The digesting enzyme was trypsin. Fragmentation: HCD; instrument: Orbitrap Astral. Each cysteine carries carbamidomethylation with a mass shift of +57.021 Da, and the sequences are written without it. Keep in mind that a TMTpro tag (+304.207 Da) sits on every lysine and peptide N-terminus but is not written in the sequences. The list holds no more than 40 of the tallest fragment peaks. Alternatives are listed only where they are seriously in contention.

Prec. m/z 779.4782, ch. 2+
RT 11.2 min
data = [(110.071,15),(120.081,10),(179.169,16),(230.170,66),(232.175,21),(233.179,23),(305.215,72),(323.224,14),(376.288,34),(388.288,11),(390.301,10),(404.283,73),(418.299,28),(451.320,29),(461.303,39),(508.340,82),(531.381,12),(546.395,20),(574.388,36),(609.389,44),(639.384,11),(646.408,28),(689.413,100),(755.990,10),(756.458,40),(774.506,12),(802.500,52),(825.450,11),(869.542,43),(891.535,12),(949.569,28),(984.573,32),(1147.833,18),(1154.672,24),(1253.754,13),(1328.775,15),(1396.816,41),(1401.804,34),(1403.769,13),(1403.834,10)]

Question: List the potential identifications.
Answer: VGIDIFTGK (high)

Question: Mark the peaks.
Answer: immonium F 120.081, cleaved tag 305.215, a1 376.288, b1 404.283, y1 451.320, b2 461.303, y2 508.340, a3 546.395, b3 574.388, y3 609.389, b4 689.413, y4 756.458, a5 774.506, b5 802.500, y5 869.542, b6 949.569, y6 984.573, y8 1154.672

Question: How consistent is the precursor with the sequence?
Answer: Referenced to the computed m/z of 779.4784, the error is -0.3 ppm.

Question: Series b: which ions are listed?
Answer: b1, b2, b3, b4, b5 and b6.